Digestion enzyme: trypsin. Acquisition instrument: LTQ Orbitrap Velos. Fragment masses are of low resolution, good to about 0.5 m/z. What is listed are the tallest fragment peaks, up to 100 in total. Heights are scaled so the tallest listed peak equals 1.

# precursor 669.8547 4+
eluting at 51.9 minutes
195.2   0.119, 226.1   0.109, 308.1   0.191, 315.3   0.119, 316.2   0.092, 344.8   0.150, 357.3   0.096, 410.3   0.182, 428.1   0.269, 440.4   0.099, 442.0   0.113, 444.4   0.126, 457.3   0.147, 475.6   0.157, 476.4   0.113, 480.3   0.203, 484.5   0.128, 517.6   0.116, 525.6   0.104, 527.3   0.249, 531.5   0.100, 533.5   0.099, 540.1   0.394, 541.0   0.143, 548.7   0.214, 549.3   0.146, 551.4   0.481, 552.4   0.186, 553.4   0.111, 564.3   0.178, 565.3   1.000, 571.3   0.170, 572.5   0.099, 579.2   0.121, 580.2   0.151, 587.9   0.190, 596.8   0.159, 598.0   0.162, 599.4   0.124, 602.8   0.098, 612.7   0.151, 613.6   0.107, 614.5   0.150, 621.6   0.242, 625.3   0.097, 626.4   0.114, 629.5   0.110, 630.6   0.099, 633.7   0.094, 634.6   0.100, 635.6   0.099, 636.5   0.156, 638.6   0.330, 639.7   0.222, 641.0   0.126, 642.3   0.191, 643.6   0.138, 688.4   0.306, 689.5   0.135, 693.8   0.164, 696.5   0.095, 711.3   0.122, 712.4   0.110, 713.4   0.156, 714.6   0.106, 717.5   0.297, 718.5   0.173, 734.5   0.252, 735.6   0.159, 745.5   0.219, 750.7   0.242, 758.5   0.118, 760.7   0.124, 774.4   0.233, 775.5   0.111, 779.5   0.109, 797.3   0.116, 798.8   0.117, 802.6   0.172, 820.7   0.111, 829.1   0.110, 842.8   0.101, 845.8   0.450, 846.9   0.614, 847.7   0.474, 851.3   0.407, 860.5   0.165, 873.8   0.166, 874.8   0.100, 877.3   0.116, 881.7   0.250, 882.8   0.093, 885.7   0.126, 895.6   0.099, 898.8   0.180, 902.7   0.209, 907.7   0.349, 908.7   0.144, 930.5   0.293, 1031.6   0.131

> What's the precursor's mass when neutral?
2675.390 Da [(m/z − 1.00728) × 4].

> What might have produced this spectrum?
IDKAVAFQNPQAHVIENLHAAAYR, high, 99%

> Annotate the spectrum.
551.4 y5+ | 845.8 y15++ | 688.4 y6+ | 881.7 b16++ | 527.3 b5+ | 745.5 b7+ | 902.7 y16++ | 480.3 y4+ | 552.4 y5+ 13C | 689.5 y6+ 13C | 760.7 b14++ | 797.3 y14++ | 357.3 b3+

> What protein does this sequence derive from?
Cytochrome b-c1 complex subunit 2, mitochondrial (JEQ12_012408, A0A835ZMM2), residues 1047 to 1070; the same sequence is also encoded elsewhere (other genes: 1).

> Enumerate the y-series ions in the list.
y4, y5, y6, y14, y15 and y16.

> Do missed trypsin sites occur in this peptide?
1 in total, after K3.